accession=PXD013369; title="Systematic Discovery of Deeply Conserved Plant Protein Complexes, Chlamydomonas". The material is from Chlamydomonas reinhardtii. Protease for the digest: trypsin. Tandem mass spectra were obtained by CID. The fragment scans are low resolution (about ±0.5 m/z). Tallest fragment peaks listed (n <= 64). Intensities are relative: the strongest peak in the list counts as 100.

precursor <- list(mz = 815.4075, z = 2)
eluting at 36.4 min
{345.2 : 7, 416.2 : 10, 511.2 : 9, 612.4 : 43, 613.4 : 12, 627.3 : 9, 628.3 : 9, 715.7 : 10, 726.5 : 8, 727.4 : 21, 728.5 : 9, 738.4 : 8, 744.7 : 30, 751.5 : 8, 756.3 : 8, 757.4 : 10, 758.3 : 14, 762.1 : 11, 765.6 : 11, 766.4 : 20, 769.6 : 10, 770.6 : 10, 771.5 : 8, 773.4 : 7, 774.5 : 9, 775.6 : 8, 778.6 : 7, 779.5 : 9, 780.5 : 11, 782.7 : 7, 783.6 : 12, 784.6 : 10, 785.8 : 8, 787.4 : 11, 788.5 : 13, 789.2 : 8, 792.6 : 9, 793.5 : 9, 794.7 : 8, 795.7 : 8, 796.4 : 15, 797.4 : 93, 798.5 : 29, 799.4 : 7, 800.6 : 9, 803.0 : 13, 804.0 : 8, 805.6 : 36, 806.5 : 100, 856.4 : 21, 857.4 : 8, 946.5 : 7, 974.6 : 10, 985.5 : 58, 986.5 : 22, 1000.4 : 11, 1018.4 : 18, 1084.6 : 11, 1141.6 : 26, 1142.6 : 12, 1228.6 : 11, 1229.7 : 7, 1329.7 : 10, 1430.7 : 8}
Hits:
  QATTSGVEEDPVAGLR (confidence 0.99)
Modifications: none
Calculated monoisotopic mass: 1628.8006 Da
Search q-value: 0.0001
Source protein: RAP domain-containing protein (CHLRE_10g420150v5, A0A2K3D940)
Location: 809-824
Order taken from the database: P11-V12, G14-R16
Annotation: {"y3": 345.2, "y4": 416.2, "y6": 612.4, "y7": 727.4, "y8": 856.4, "y9": 985.5, "y10": 1084.6, "y11": 1141.6, "y12": 1228.6, "y13": 1329.7, "y14": 1430.7, "y15^2+": 751.5, "b10": 1018.4, "b7-H2O": 627.3, "b7-NH3": 628.3, "b8-H2O": 756.3, "b8-NH3": 757.4, "b10-H2O": 1000.4, "precursor-H2O^2+": 806.5, "y6 isotope": 613.4, "y7 isotope": 728.5, "y8 isotope": 857.4, "y9 isotope": 986.5, "y11 isotope": 1142.6, "y12 isotope": 1229.7}